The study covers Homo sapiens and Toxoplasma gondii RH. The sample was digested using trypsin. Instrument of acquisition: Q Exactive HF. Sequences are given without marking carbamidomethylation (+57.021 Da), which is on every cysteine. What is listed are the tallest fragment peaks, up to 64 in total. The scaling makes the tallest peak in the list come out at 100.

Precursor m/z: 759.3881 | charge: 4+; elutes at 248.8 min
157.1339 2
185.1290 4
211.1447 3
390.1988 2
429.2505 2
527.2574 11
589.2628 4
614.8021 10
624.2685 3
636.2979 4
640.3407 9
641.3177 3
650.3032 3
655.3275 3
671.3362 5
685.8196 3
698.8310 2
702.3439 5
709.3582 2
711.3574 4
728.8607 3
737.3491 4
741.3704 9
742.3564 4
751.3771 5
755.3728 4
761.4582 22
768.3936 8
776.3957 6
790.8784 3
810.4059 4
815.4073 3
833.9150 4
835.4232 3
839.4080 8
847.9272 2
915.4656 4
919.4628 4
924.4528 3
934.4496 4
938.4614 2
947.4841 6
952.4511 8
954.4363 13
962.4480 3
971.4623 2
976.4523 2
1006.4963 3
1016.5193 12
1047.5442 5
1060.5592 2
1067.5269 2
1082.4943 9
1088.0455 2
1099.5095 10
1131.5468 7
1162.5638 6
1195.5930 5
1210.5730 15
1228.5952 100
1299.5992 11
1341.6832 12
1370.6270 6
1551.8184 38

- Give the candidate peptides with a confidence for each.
  IAAEFNTLYHWHPLLPDTFQIHDQK, 99%

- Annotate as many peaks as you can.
  a2 = 157.1339 | b2 = 185.1290 | internal PL = 211.1447 | y3 = 390.1988 | y4 = 527.2574 | internal PDTFQ = 589.2628 | y10²⁺ = 614.8021 | internal YHWH = 624.2685 | y5 = 640.3407 | y11²⁺ = 671.3362 | internal PDTFQI = 702.3439 | b12²⁺ = 742.3564 | y6-NH3 = 751.3771 | y6 = 768.3936 | b13²⁺ = 790.8784 | y7 = 915.4656 | y16²⁺ = 1006.4963 | y8 = 1016.5193 | y17²⁺ = 1088.0455 | y9 = 1131.5468 | y10-H2O = 1210.5730 | y10 = 1228.5952 | y11 = 1341.6832 | y13 = 1551.8184